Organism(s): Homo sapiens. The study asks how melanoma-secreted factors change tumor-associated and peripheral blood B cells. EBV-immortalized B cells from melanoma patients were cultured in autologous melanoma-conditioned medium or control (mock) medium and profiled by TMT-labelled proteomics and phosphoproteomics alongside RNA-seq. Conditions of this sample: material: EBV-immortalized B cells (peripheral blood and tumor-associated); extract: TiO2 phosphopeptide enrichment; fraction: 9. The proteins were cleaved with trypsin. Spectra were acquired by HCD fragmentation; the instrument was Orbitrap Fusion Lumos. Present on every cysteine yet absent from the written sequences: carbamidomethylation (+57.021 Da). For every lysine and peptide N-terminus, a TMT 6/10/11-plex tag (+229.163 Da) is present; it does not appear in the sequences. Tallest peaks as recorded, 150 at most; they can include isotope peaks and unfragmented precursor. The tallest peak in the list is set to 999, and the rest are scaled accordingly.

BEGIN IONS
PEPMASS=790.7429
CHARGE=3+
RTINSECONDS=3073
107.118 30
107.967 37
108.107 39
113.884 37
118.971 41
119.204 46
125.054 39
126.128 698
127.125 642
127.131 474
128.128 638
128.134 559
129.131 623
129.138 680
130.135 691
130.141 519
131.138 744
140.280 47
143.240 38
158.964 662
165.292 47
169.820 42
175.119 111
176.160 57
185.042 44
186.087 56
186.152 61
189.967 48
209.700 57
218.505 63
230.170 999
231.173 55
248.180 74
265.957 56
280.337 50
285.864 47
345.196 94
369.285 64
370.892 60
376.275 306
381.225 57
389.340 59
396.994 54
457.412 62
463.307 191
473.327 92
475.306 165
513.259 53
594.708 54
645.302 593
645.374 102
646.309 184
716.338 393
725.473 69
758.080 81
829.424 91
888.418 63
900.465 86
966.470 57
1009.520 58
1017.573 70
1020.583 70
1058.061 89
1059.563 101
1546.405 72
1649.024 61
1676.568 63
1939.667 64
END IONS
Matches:
1) DGQDAIAQS(ph)PEKESK (confidence 99%)
PTMs: phosphorylation on S9; Elemental formula: C89[13C]12H168N22[15N]3O37P; Precursor error: -0.7 ppm; Cleavages seen: 8 of 14; Order not fixed by the main ion series: G2-D4, Q8-E11, K12-E13
Annotation:
126.128 reporter ion
127.125 reporter ion
127.131 reporter ion
128.128 reporter ion
128.134 reporter ion
129.131 reporter ion
129.138 reporter ion
130.135 reporter ion
130.141 reporter ion
131.138 reporter ion
230.170 cleaved tag
231.173 cleaved tag iso1
345.196 b1
376.275 y1
463.307 y2
475.306 y4 2+
645.302 b4
646.309 b4 iso1
716.338 b5
758.080 p-H3PO4 3+
829.424 b6
900.465 b7